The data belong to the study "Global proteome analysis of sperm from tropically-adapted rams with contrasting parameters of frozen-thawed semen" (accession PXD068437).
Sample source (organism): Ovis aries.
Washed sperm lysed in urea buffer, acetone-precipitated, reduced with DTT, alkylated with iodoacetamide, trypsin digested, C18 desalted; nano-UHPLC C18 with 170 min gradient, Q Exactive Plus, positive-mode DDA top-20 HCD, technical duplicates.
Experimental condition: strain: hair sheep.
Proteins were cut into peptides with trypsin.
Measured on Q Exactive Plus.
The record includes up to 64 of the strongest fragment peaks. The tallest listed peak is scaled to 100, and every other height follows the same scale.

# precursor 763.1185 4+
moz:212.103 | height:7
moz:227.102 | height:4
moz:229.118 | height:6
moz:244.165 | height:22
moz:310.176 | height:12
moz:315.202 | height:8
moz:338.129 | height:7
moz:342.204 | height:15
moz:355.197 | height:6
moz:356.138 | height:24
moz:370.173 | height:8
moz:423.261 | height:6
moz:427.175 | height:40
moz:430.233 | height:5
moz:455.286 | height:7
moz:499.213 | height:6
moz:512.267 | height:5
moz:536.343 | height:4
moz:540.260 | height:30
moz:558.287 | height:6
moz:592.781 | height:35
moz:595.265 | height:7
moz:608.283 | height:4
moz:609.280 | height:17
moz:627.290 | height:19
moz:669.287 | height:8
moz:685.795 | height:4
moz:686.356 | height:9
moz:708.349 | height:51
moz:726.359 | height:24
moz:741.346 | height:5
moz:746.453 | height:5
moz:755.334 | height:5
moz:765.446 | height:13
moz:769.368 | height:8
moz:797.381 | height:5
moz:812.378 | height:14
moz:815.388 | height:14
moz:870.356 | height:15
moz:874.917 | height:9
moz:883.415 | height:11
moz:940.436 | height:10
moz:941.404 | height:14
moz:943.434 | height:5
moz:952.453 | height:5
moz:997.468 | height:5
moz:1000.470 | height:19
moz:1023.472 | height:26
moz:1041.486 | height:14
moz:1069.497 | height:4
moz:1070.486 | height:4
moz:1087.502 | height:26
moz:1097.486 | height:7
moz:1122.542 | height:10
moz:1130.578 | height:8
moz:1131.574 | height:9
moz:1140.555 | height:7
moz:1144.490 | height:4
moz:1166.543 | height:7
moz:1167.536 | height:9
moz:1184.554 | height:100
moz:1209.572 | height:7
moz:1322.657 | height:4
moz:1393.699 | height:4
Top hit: SMHAISVPEKPDSSAAGTVPSGQEQQDAPK - 0.99
PTMs: none
Formula: C127H205N37O48S
Monoisotopic mass: 3048.4458 Da
Precursor mass error: -0.3 ppm
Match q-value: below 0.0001
From protein: Uncharacterized protein (IQCN, A0AC11ESG5)
Precursor neutral mass: 3048.445 Da
Explained peaks: 227.10: int. PE | 244.17: y2 | 315.20: y3 | 338.13: b3-H2O | 355.20: int. PEK | 356.14: b3 | 370.17: int. PSGQ | 427.18: b4 | 430.23: y4 | 499.21: int. PSGQE | 512.27: a5 | 540.26: b5 | 558.29: y5 | 592.78: y11²⁺ | 609.28: b6-H2O | 627.29: b6 | 708.35: b7-H2O | 726.36: b7 | 769.37: b15²⁺ | 797.38: y7-H2O | 815.39: y7 | 874.92: b18-H2O²⁺ | 952.45: b9 | 1000.47: y9 | 1069.50: y10-H2O | 1087.50: y10 | 1166.54: y11-H2O | 1167.54: y11-NH3 | 1184.55: y11